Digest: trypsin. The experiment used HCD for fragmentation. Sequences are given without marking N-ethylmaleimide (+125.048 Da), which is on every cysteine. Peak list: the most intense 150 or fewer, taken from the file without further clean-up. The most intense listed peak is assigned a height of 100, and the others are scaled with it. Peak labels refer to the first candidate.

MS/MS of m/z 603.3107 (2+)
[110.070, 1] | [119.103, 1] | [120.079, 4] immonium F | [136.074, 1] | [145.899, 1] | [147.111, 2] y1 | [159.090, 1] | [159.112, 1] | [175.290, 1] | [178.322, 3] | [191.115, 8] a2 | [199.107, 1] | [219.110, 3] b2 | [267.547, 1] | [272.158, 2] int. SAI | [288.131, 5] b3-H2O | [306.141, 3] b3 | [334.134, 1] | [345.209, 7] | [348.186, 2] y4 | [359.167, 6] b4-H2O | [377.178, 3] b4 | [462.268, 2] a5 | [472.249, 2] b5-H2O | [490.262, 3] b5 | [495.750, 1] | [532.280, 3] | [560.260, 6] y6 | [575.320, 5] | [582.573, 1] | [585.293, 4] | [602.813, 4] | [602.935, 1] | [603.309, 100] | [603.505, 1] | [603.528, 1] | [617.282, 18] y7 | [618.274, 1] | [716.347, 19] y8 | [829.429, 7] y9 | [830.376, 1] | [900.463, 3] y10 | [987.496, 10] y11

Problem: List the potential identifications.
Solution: AFSAIVGPN(+0.98)GSGK
Assignment confidence: fairly confident, 95%
Next best: none in contention

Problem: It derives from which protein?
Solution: Structural maintenance of chromosomes protein 4 (RHTO0S_24e01508g, A0A061BGZ0, Rhodotorula toruloides), residues 432 to 444 (shared; other genes: 2).